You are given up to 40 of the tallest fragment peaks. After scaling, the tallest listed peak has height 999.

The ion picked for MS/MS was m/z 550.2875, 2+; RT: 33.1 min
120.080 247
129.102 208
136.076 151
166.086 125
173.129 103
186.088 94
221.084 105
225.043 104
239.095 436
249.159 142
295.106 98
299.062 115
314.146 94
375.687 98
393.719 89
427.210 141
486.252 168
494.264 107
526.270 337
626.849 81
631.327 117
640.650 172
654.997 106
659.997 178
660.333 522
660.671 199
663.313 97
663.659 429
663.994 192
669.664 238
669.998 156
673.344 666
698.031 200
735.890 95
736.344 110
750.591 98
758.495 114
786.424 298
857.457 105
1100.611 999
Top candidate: GAGGALFVHRD
Assignment confidence: 0.99
Lower-ranked matches: none in contention
Molecular formula: C48H74N16O14
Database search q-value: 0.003
Protein match: NADH dehydrogenase [ubiquinone] flavoprotein 2, mitochondrial (NDUFV2, P19404)
Protein positions: 33-43
Organism: Homo sapiens
Observed mass: 1098.560 Da
Order taken from the database: G1-A2, H9-D11
Peaks accounted for: {"427.210": "y3 +HRD", "526.270": "y4 +V", "673.344": "y5 +F", "786.424": "y6 +L", "393.719": "y6++", "857.457": "y7 +A", "486.252": "y9++ +GG", "186.088": "b3 +GAG", "314.146": "b5 +GA", "120.080": "Imm-F"}

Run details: The origin of the sample is Homo sapiens. Recorded for this sample: strain: SU-DIPG35; material: cultured cells; health: diffuse intrinsic pontine glioma; medium: tumor stem medium; extract: HLA-A2 peptide pull-down (BB7.2); method: Q Exactive Plus, nanoLC-MS/MS DDA. The workflow contained no protease digestion step.